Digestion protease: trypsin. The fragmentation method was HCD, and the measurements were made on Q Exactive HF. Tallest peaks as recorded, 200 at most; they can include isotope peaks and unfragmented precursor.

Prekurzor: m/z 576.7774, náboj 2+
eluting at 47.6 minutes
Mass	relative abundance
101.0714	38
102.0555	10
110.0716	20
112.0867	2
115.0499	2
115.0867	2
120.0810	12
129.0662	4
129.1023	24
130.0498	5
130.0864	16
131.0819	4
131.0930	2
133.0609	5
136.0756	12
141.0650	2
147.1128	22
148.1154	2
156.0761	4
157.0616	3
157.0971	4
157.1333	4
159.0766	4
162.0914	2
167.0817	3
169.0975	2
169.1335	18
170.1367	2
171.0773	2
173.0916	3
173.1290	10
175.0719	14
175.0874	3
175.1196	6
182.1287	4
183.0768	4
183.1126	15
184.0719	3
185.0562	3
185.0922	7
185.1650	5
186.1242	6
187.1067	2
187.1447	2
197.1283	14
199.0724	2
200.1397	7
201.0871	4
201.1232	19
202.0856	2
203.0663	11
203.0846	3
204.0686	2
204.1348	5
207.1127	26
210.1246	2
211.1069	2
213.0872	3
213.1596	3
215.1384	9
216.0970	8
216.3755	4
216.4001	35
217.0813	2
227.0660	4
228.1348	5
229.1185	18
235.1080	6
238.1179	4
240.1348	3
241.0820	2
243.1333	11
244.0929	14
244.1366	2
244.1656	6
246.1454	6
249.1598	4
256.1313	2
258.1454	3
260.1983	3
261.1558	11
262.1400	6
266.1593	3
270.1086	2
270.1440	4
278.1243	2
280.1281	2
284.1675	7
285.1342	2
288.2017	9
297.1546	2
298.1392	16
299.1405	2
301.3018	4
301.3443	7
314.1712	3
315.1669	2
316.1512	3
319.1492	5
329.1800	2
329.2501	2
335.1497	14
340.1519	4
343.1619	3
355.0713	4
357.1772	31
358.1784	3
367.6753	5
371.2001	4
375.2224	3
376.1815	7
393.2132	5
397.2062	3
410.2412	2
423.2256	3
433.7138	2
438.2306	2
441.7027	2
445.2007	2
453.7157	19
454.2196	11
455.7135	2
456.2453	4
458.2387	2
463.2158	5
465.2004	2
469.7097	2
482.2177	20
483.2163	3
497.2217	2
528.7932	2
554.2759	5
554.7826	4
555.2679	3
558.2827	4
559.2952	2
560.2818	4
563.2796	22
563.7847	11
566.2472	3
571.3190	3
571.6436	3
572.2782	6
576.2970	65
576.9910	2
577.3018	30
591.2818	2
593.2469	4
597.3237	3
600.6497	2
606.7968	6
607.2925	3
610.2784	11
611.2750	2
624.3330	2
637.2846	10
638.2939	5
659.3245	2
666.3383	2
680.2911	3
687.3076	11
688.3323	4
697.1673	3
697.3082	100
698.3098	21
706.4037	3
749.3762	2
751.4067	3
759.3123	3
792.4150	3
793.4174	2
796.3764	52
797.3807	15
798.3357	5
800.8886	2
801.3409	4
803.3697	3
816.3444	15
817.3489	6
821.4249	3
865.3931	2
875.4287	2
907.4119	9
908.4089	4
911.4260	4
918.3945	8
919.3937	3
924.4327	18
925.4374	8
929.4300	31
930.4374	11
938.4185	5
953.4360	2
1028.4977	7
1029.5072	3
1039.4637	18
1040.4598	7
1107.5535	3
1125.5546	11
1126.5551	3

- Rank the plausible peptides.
  LDQVSQFGCR (0.99)

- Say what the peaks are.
  imm Q (101.0714) | imm R-NH3 (112.0867) | imm F (120.0810) | y1 (175.1196) | a2 (201.1232) | b2-H2O (211.1069) | b2 (229.1185) | int QVS-H2O (297.1546) | int QVS (315.1669) | a3 (329.1800) | y3 (335.1497) | b3-NH3 (340.1519) | int DQV (343.1619) | b3 (357.1772) | b3 M+1 (358.1784) | b4-H2O (438.2306) | y8-H2O^2+ (453.7157) | y8-H2O^2+ M+1 (454.2196) | b4 (456.2453) | y4 (482.2177) | y4 M+1 (483.2163) | y5-NH3 (593.2469) | y5 (610.2784) | y6 (697.3082) | y6 M+1 (698.3098) | y7 (796.3764) | y7 M+1 (797.3807) | b8 (875.4287) | y8-NH3 (907.4119) | y8-NH3 M+1 (908.4089) | y8 (924.4327) | y8 M+1 (925.4374) | y9 (1039.4637) | y9 M+1 (1040.4598)